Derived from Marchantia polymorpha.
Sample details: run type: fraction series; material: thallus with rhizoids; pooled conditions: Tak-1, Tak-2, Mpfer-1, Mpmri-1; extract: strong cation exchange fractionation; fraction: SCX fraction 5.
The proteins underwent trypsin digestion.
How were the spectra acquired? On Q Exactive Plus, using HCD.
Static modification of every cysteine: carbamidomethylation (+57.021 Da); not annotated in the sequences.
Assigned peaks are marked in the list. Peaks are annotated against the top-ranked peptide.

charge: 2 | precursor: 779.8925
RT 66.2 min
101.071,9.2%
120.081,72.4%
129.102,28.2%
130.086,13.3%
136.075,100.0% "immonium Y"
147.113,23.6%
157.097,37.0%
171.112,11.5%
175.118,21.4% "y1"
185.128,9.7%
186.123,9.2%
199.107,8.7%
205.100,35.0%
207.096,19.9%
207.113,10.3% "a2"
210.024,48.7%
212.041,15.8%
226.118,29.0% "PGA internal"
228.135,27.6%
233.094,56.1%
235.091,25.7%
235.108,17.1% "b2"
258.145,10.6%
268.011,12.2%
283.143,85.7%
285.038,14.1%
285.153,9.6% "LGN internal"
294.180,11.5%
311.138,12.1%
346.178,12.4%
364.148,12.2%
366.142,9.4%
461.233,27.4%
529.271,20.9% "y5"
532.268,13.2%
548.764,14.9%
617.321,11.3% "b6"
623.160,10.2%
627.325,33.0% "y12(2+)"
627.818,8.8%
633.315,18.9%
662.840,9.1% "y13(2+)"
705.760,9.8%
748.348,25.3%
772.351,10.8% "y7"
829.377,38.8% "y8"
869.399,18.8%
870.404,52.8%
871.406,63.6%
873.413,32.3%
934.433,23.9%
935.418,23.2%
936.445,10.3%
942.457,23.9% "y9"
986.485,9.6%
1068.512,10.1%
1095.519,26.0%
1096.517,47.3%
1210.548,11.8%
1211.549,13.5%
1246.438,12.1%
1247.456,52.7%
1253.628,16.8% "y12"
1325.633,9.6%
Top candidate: AYAPTLLGNEPGAER
Confidence: fairly confident, 90%
Lower-ranked matches: none close
Chemical formula: C68H107N19O23
Calculated monoisotopic mass: 1557.7787 Da
Explained intensity: 23%
Cleavages seen: 7 of 14
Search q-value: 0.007
Order not shown by the fragments: A1-Y2, P4-L6, N9-E10, P11-E14